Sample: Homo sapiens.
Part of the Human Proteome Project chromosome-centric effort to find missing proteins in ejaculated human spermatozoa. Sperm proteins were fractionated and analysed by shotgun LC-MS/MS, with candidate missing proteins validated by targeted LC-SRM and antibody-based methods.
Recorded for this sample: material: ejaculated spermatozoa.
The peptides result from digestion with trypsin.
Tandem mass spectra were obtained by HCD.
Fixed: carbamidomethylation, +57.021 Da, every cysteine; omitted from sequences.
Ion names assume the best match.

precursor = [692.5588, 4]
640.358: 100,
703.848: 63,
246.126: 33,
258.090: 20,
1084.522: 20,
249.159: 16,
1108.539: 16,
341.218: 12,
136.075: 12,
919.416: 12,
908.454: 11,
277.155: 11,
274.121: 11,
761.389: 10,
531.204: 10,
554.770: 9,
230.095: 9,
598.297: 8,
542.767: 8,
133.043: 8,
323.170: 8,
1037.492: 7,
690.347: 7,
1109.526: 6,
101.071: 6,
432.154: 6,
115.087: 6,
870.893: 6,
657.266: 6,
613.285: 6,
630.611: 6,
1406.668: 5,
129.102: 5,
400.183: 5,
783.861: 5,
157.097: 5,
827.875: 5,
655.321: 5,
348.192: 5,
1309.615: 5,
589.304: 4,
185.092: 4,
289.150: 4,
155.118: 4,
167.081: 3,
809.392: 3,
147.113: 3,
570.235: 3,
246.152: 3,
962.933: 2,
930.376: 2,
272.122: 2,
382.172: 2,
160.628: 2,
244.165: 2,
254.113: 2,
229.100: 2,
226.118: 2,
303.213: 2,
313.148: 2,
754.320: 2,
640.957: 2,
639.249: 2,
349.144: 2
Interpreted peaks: 147.113 (y1 +K), 244.165 (y2 +P), 341.218 (y3 +P), 598.297 (y5 +PC), 1084.522 (y9), 542.767 (y9++), 655.321 (y11++ +PQ), 703.848 (y12++ +P), 783.861 (y13++ +C), 870.893 (y15++ +SS), 919.416 (y16++ +P), 613.285 (y16+++), 962.933 (y17++ +S), 274.121 (b2 +CL), 531.204 (b4 +PC), 930.376 (b8), 129.102 (y1-H2O), 133.043 (a1), 246.126 (a2), 254.113 (internal-SPS-H2O), 272.122 (internal-SPS), 313.148 (internal-PSQ), 323.170 (internal-PPQ), 400.183 (internal-PSQS), 432.154 (internal-PSSC), 570.235 (internal-PCPSQ), 657.266 (internal-PCPSQS), 101.071 (imm(Q))
Suggested sequence: CLPCPSQSPSSCPPQPCTKPCPPK (prob. 99%)
PTMs: only the fixed ones
Elemental formula: C114H183N33O37S5
Monoisotopic mass: 2766.2056 Da
Mass error: +0.2 ppm
Explained intensity: 45%
Protein: Late cornified envelope-like proline-rich protein 1 (LELP1, Q5T871)
Position in protein: 58-81
Taxon: Homo sapiens
Precursor neutral mass: 2766.206 Da
Order not shown by the fragments: C1-L2, P3-C4, P5-Q7, P14-Q15, P16-K19, P20-C21